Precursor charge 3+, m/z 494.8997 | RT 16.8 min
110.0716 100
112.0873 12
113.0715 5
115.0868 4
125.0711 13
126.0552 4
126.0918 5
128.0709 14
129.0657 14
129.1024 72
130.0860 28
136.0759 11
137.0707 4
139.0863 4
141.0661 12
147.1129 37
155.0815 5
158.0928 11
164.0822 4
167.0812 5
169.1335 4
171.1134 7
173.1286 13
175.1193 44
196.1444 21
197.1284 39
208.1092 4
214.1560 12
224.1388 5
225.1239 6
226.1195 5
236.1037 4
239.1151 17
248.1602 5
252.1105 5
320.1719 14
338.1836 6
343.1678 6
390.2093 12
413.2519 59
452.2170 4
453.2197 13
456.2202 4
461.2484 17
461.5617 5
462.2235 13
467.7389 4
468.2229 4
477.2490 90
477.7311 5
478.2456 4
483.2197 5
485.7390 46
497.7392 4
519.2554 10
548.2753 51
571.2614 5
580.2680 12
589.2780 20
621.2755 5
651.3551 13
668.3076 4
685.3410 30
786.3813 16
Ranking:
* QLGM[+15.9949]NHTHSAQSR (prob. 0.99)
Modified residues: oxidation on M4
Elemental formula: C58H95N23O21S
Error: -1.4 ppm
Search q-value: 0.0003
Source protein: Clustered mitochondria protein 1 (CLU1, Q03690)
Position in protein: 1181-1193
Assigned peaks: 110.0716 is immonium H | 112.0873 is immonium R-NH3 | 158.0928 is y1-NH3 | 175.1193 is y1 | 214.1560 is a2 | 224.1388 is b2-H2O | 225.1239 is b2-NH3 | 343.1678 is y6^2+ | 390.2093 is y3 | 452.2170 is y12^3+ | 453.2197 is y8-H2O^2+ | 461.2484 is y4 | 462.2235 is y8^2+ | 519.2554 is y9^2+ | 548.2753 is y5 | 589.2780 is y11-CH4SO^2+ | 621.2755 is y11^2+ | 668.3076 is y6-NH3 | 685.3410 is y6 | 786.3813 is y7

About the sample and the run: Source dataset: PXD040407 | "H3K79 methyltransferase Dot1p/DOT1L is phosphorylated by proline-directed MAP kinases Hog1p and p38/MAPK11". Species sampled: Saccharomyces cerevisiae. enzyme=trypsin. MS used: Q Exactive HF.